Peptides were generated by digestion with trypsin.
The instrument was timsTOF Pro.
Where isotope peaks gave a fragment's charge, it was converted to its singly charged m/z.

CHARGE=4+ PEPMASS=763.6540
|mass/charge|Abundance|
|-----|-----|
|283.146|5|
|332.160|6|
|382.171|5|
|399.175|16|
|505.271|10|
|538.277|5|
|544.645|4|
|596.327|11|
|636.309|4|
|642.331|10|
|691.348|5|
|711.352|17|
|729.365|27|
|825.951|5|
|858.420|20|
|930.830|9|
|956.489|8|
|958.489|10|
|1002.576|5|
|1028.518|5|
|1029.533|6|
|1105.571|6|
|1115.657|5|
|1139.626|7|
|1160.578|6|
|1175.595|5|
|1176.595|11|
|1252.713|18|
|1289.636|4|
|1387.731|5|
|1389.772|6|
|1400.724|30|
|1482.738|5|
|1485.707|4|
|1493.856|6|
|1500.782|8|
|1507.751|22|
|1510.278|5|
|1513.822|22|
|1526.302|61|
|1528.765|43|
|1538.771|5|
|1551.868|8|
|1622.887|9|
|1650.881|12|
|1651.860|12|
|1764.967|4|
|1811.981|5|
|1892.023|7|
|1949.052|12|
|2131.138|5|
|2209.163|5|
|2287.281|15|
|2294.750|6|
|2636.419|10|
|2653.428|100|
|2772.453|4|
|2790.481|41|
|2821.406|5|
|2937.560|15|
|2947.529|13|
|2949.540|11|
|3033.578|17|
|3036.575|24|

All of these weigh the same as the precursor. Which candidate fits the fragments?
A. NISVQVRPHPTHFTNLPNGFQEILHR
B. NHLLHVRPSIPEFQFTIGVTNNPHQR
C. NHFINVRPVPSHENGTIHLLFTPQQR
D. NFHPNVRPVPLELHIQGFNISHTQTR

NFHPNVRPVPLELHIQGFNISHTQTR, candidate D. Ion matches (b and y): 3 for A, 1 for B, 6 for C and 19 for D.

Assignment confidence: 99%
Annotation: 505.27 y4, 642.33 y5, 729.37 y6, 956.49 y8, 1160.58 y10, 1538.77 y13, 1651.86 y14, 2653.43 y23, 2790.48 y24, 930.83 y24+++, 2937.56 y25, 399.18 b3, 1400.72 b12, 1513.82 b13, 1650.88 b14, 825.95 b14++, 1892.02 b16, 1949.05 b17, 1105.57 b19++, 711.35 y6-H2O, 636.31 y11-NH3++, 2636.42 y23-NH3, 2772.45 y24-H2O, 1622.89 a14, 1526.30 p++